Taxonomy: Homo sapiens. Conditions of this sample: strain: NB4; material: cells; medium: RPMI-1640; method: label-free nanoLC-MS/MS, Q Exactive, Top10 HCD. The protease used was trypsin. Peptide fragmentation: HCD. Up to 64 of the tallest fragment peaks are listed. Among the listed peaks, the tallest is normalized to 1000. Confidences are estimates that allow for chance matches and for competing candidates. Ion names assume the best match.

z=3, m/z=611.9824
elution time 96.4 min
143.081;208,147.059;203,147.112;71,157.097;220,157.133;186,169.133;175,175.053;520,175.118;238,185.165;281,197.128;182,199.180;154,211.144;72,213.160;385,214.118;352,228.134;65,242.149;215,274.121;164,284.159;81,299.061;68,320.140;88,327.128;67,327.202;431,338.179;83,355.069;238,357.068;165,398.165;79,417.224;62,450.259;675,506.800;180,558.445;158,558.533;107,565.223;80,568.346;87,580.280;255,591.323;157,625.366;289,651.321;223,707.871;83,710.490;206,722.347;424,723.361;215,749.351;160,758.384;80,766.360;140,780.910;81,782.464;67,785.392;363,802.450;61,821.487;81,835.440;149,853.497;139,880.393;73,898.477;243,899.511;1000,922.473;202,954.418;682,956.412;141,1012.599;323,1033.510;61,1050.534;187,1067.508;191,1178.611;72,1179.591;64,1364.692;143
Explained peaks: 175.118 (y1) | 417.224 (y3) | 580.280 (y4) | 651.321 (y5) | 835.440 (y7) | 922.473 (y8) | 1050.534 (y9) | 1364.692 (y12) | 780.910 (y14(2+)) | 175.053 (b1) | 274.121 (b2) | 1033.510 (y9-NH3) | 147.059 (a1) | 284.159 (int PVS)
Peptide call: (+43.01)-MVPVSVQQSLAAYNQR
Assignment confidence: near certain
Modifications: carbamylation on the N-terminus
Chemical formula: C78H128N24O25S
Theoretical neutral mass: 1832.9203 Da
Mass error: +2.8 ppm
Explained intensity: 20%
Bond coverage: 10 of 15
Organism: Homo sapiens
Order taken from the database: P3-V4, S5-Q7, L10-A11, N14-Q15